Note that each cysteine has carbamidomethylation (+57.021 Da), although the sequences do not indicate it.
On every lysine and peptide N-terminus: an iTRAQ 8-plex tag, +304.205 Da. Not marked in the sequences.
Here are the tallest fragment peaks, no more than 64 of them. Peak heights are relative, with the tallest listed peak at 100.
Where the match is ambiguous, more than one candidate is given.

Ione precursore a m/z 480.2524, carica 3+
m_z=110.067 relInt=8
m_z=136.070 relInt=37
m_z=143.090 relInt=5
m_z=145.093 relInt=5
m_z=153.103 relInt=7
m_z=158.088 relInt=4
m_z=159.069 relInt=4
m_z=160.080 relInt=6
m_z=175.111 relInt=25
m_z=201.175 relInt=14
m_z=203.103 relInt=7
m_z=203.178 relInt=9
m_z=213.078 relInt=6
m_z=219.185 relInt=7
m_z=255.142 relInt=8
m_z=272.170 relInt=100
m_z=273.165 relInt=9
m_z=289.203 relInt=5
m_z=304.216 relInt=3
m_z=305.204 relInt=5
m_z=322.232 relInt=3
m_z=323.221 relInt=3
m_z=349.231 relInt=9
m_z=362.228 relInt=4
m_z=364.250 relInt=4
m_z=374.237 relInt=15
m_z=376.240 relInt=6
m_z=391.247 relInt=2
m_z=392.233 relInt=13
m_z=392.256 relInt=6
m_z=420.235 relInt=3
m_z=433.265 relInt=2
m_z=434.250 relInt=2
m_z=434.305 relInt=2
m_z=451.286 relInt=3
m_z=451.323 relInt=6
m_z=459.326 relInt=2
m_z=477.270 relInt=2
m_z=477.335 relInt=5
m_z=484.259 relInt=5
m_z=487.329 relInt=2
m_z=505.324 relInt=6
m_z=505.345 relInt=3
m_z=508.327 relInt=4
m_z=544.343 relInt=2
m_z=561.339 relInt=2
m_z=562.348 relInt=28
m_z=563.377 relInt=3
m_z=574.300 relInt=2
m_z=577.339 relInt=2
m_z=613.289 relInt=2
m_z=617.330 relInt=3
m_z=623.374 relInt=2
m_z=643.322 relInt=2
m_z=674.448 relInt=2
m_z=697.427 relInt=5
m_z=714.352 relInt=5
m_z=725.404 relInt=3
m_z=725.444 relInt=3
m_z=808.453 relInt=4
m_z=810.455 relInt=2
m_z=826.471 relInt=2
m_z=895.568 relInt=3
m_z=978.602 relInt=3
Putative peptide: SLGYTEPDPR, probability 95%
Modified residues: only the fixed ones | Molecular formula: C56[13C]7H99N16[15N]O21 | Monoisotopic mass: 1437.7407 Da | Precursor mass error: -3.7 ppm | Backbone bonds with an ion: 6 of 9 | Order not shown by the fragments: S1-L2, P7-D8, P9-R10
Annotation: 272.17 is y2 | 484.26 is y4 | 613.29 is y5 | 714.35 is y6 | 505.32 is b2 | 562.35 is b3 | 725.40 is b4 | 826.47 is b5 | 255.14 is y2-NH3 | 544.34 is b3-H2O | 808.45 is b5-H2O | 364.25 is a1 | 477.34 is a2

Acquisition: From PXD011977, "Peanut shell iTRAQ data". Taxonomy: Arachis hypogaea. Conditions of this sample: run type: fraction series; material: shell; extract: high-pH reversed-phase peptide fraction; itraq channels: mixed treatment conditions. Proteins were subjected to digestion with trypsin. Source instrument: TripleTOF 5600.